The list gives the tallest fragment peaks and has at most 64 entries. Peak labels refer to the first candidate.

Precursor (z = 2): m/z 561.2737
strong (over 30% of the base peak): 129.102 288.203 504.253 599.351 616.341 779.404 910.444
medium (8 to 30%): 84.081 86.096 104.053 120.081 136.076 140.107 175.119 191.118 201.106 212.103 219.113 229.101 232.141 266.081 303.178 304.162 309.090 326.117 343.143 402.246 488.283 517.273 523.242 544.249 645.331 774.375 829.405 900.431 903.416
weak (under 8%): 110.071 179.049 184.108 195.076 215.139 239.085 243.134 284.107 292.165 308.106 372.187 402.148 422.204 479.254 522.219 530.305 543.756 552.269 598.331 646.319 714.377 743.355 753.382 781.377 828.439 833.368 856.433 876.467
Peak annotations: {"y1": 175.119, "y2": 304.162, "y3": 488.283, "y4": 616.341, "y5": 779.404, "y6": 910.444, "y7^2": 504.253, "b2": 212.103, "b3": 343.143, "y4-H2O": 598.331, "b2-NH3": 195.076, "b3-NH3": 326.117, "a2": 184.108, "p-H2O^2": 552.269, "immonium M": 104.053, "immonium Y": 136.076}
Rank 1: NPMYQK[+56.0262]ER (0.90)
Elemental formula: C48H76N14O15S
Share of listed intensity explained: 39%
Protein match: Splicing factor, proline- and glutamine-rich (SFPQ, P23246)
Taxon: Homo sapiens
Observed mass: 1120.533 Da

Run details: Species listed for the study: Escherichia coli and Homo sapiens. Conditions of this sample: strain: A549; material: cells; treatment: 4% formaldehyde fixation; dose: 1 mM labeling reagent; time: 30 min labeling; medium: Ham's F-12K with 10% FBS. Digestion was done with trypsin. Instrument: Orbitrap Eclipse, HCD.